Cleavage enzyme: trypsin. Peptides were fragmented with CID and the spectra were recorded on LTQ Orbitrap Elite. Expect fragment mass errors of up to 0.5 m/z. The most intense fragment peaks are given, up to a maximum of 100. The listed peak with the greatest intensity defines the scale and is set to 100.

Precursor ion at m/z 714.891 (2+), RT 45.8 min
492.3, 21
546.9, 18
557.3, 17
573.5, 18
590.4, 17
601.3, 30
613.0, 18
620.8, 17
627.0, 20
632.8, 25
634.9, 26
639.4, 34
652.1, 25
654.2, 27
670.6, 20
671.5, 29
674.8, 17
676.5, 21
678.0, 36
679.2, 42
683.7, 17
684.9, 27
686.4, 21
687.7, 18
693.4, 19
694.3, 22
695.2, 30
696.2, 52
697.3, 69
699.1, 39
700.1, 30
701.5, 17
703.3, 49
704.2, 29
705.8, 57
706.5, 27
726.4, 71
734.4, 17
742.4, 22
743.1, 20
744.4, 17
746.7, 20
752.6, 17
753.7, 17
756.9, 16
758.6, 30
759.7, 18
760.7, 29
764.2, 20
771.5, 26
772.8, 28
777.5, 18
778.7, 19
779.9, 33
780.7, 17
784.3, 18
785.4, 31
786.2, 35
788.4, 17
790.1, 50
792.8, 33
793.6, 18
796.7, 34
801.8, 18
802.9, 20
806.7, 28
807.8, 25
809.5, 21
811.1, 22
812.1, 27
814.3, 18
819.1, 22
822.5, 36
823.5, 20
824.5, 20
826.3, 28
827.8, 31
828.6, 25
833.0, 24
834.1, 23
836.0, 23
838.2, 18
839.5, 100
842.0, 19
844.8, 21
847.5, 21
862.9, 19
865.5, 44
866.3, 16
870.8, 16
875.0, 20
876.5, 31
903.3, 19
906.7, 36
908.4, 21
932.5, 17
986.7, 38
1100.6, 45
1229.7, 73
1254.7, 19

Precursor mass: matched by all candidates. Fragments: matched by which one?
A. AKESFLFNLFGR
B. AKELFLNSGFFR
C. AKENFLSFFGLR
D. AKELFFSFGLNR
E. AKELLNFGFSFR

C: AKENFLSFFGLR. Matched b and y ions stand at 9 for A, 6 for B, 12 for C, 6 for D and 6 for E.

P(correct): 99%
Labelled peaks:
y4: 492.3
y5: 639.4
y6: 726.4
y7: 839.5
y8: 986.7
y9: 1100.6
y10: 1229.7
b5: 590.4
b6: 703.3
b11: 1254.7
b6-17: 686.4
parent-18(2+): 705.8
b6 M+1: 704.2